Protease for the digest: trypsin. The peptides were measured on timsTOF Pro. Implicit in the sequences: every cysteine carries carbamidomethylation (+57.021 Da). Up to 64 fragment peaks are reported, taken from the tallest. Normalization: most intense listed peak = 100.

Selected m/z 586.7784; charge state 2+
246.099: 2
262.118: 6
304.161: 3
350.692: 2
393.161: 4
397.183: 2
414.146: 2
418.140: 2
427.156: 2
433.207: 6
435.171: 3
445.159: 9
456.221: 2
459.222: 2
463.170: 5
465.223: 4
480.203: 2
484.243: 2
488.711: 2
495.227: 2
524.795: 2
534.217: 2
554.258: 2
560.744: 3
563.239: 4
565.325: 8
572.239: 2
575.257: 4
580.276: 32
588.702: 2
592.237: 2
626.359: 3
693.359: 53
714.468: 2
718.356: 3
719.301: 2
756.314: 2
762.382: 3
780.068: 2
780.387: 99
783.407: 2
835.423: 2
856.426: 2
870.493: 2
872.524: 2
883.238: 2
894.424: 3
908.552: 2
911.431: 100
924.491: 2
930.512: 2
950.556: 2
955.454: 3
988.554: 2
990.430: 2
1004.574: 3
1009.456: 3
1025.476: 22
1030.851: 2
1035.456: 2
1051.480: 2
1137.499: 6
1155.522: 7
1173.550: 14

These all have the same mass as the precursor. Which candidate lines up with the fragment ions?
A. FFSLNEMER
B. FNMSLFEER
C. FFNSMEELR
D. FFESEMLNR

Candidate B. Matching b and y ions: 2 for A, 10 for B, 2 for C and 1 for D.

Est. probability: 99%
Annotated peaks: {"y(2)": 304.161, "y(3)": 433.207, "y(4)": 580.276, "y(5)": 693.359, "y(6)": 780.387, "y(7)": 911.431, "y(7)++": 456.221, "y(8)": 1025.476, "b(2)": 262.118, "b(3)": 393.161, "y(4)-NH3": 563.239, "y(6)-H2O": 762.382, "b(4)-NH3": 463.170, "b(5)-H2O": 575.257}